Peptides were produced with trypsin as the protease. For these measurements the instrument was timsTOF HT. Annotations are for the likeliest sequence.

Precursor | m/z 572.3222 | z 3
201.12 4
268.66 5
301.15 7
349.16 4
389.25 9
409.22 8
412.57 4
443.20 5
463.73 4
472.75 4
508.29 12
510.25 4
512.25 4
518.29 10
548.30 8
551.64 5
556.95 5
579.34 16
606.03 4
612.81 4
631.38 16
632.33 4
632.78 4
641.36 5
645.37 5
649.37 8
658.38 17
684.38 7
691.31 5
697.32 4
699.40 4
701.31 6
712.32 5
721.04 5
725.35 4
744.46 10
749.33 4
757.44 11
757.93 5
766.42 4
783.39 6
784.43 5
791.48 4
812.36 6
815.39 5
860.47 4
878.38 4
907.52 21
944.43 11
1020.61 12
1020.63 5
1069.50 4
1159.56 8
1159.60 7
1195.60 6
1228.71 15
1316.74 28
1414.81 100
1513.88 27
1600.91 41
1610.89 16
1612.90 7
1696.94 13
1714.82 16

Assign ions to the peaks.
389.25 = y4, 518.29 = y5 +E, 631.38 = y6 +L, 744.46 = y7 +L, 907.52 = y8 +Y, 1020.61 = y9 +I, 579.34 = y10++ +H, 1228.71 = y11 +A, 658.38 = y12++ +S, 1414.81 = y13 +V, 1513.88 = y14 +V, 757.44 = y14++, 1600.91 = y15 +S, 301.15 = b3 +NSV, 649.37 = y12-H2O++, 699.40 = y13-NH3++, 409.22 = internal SAHI

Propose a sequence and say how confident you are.
NSVVSAHIYLLEGGKK
Chance of being right: 99%

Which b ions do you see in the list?
b3.

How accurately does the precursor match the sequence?
The theoretical m/z is 572.3211, which gives an error of +2.0 ppm.

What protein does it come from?
S9 family peptidase (D1632_15785, A0A3M7L8B7), residues 233 to 248.